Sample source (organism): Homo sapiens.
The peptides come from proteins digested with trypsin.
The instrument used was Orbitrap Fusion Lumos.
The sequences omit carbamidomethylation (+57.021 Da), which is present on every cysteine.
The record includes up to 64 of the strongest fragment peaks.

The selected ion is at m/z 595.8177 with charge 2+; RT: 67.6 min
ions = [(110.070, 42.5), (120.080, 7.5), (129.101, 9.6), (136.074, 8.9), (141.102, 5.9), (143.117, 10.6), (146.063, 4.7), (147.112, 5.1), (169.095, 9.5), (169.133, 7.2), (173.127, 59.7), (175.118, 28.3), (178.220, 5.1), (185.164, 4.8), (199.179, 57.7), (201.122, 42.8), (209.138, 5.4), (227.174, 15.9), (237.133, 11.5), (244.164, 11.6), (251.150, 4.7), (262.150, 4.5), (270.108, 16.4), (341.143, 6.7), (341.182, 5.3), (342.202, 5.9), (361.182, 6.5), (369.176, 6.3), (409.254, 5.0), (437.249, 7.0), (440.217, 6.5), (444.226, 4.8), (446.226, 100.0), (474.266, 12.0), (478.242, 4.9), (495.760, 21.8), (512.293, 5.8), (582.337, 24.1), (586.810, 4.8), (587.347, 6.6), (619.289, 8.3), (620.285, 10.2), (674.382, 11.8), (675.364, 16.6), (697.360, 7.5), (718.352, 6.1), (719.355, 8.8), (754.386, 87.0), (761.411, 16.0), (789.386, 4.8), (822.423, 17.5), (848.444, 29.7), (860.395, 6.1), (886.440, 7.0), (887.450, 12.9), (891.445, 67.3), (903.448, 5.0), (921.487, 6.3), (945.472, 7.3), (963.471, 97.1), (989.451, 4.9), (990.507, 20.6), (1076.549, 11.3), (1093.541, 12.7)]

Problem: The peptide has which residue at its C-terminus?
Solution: Arginine, i.e. R.

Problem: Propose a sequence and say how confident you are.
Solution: SLVHGDFFIR (0.99)

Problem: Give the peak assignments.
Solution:
| m/z | ion |
|---|---|
| 110.070 | immonium H |
| 120.080 | immonium F |
| 173.127 | a2 |
| 175.118 | y1 |
| 201.122 | b2 |
| 209.138 | int(VH-CO) |
| 237.133 | int(VH) |
| 409.254 | a4 |
| 437.249 | b4 |
| 446.226 | y7++ |
| 495.760 | y8++ |
| 582.337 | y4 |
| 586.810 | parent-H2O++ |
| 697.360 | y5 |
| 754.386 | y6 |
| 891.445 | y7 |
| 990.507 | y8 |

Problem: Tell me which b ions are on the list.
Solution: b2 and b4.

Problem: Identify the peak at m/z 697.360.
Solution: m/z 697.360 is assigned as y5, that is, the last 5 residues (DFFIR), charge 1+.